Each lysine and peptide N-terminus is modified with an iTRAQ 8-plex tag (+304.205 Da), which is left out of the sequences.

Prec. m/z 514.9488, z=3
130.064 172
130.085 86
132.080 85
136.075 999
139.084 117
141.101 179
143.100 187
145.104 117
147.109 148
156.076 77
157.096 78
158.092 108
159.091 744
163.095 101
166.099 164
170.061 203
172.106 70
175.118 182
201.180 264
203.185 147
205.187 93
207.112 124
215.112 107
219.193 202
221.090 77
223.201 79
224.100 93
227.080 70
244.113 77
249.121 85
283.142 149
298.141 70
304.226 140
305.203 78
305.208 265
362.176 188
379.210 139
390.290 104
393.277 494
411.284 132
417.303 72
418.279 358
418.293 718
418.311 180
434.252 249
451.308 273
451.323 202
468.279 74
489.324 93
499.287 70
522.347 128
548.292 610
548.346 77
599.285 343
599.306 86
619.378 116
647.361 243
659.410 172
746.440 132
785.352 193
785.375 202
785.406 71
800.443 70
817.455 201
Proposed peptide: LPSGVWGYFGR
How sure: 99%
Modifications: only the fixed ones
Formula: C67[13C]7H107N18[15N]O17
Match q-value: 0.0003
Protein match: Squalene cyclase C-terminal domain-containing protein (TEU_04005, A0A097QSY1)
Residues: 509-519
Matched peaks: 136.075 -> imm(Y) | 158.092 -> y1-NH3+ | 159.091 -> imm(W) | 175.118 -> y1+ | 215.112 -> y2-NH3+ | 362.176 -> y3-NH3+ | 379.210 -> y3+ | 418.293 -> b1+ | 599.285 -> y5+ | 659.410 -> b4+ | 785.375 -> y6+

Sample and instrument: The sample was obtained from Thermococcus eurythermalis. Sample conditions: strain: A501; material: cells; medium: Thermococcales rich medium; genome: CP008887-CP008888. Digestion protease: trypsin. Recorded on TripleTOF 5600.